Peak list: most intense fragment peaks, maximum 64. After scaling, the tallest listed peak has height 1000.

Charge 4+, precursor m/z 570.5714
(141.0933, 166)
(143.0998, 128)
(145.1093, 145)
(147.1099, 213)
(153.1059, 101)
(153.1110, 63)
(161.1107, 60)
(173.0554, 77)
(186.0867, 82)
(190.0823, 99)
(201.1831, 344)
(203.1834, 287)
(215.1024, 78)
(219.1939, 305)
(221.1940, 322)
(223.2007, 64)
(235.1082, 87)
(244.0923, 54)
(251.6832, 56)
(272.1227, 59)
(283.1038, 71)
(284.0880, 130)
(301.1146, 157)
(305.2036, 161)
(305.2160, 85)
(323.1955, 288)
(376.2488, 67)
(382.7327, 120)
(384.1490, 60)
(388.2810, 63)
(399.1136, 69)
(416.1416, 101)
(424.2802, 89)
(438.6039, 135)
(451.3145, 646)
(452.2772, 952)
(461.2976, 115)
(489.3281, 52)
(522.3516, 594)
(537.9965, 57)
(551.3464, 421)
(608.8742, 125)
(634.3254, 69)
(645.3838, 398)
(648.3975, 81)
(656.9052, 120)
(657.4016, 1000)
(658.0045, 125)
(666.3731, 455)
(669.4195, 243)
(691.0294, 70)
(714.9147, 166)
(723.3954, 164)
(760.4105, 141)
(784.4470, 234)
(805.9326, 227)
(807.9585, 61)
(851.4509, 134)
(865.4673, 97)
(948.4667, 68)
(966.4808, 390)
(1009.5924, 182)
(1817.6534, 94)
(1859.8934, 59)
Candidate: (itraq8)-FVDGQDPK(itraq8)DFAK(itraq8), high
Modified residues: an iTRAQ 8-plex tag on the N-terminus, an iTRAQ 8-plex tag on K8 and an iTRAQ 8-plex tag on K12
Chemical formula: C83[13C]21H163N24[15N]3O29
Neutral mass: 2278.256 Da
Residues the ladder does not order: none
Ions assigned:
m/z 657.4016: y6^2
m/z 452.2772: b1
m/z 451.3145: y1
m/z 522.3516: y2
m/z 666.3731: b3
m/z 551.3464: b2
m/z 645.3838: internal DPK(itraq8)
m/z 966.4808: b6
m/z 669.4195: y3
m/z 784.4470: y4
m/z 805.9326: b9^2
m/z 714.9147: y7^2
m/z 723.3954: b4
m/z 301.1146: internal DGQ
m/z 760.4105: internal DPK(itraq8)D
m/z 438.6039: y6^3
m/z 851.4509: b5
m/z 608.8742: y5^2
m/z 416.1416: internal DGQD
m/z 424.2802: a1
m/z 305.2160: whole tag
m/z 186.0867: internal GQ
m/z 648.3975: y6-H2O^2
m/z 215.1024: internal VD
m/z 173.0554: internal DG
m/z 948.4667: b6-H2O
m/z 272.1227: internal VDG
m/z 244.0923: internal QD

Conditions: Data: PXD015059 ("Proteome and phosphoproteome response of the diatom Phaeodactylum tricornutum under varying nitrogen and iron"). The sample analysed here came from Phaeodactylum tricornutum. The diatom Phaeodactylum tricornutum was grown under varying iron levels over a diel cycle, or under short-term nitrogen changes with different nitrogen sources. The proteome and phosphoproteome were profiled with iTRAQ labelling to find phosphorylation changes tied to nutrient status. Tandem mass spectra were obtained on LTQ Orbitrap Velos.